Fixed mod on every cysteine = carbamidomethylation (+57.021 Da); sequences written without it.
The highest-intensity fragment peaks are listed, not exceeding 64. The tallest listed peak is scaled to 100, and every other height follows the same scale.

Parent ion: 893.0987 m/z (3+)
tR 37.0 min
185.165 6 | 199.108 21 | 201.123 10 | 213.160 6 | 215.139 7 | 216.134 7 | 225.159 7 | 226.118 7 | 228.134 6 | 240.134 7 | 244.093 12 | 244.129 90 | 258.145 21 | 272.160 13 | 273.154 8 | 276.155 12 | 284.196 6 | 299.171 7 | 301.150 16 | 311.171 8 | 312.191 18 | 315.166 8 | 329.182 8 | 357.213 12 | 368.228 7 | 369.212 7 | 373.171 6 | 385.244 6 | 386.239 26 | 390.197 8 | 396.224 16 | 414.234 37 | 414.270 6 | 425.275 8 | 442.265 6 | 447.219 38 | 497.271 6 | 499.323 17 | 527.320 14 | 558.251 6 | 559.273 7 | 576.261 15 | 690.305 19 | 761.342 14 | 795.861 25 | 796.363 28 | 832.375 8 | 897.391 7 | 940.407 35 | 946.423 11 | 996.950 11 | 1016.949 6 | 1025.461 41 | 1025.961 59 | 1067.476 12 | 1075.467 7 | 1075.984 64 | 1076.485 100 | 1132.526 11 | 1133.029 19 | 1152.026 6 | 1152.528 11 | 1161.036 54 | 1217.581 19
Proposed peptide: SGVLGITGISSDMRDIENAANEGNEK, near certain
Modifications: none
Monoisotopic mass: 2676.2661 Da
Precursor mass error: +3.1 ppm
Explained intensity: 86%
Bond coverage: 17 of 25
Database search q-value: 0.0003
Observed mass: 2676.274 Da
Order taken from the database: S1-V3, S10-D12, M13-I16, E25-K26
Peak identities:
185.165,internal-VL-CO
201.123,internal-IS
213.160,internal-VL
215.139,internal-IT
216.134,a3
226.118,b3-H2O
244.093,internal-EN
244.129,b3
258.145,y2-H2O
272.160,internal-GIT
276.155,y2
284.196,internal-LGI
329.182,internal-GITG
357.213,b4
373.171,y3-NH3
385.244,internal-LGIT
386.239,a5
390.197,y3
396.224,b5-H2O
414.234,b5
447.219,y4
499.323,a6
527.320,b6
558.251,y5-H2O
576.261,y5
690.305,y6
761.342,y7
795.861,y14²⁺
796.363,y14²⁺ 13C
832.375,y8
940.407,y17²⁺
946.423,y9
996.950,y18²⁺
1016.949,y19-NH3²⁺
1025.461,y19²⁺
1025.961,y19²⁺ 13C
1067.476,y20-NH3²⁺
1075.467,y10
1075.984,y20²⁺
1076.485,y20²⁺ 13C
1132.526,y21²⁺
1133.029,y21²⁺ 13C
1152.026,y22-H2O²⁺
1152.528,y22-NH3²⁺
1161.036,y22²⁺
1217.581,y23²⁺

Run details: The proteins underwent trypsin digestion. Spectra were recorded on Q Exactive using HCD fragmentation.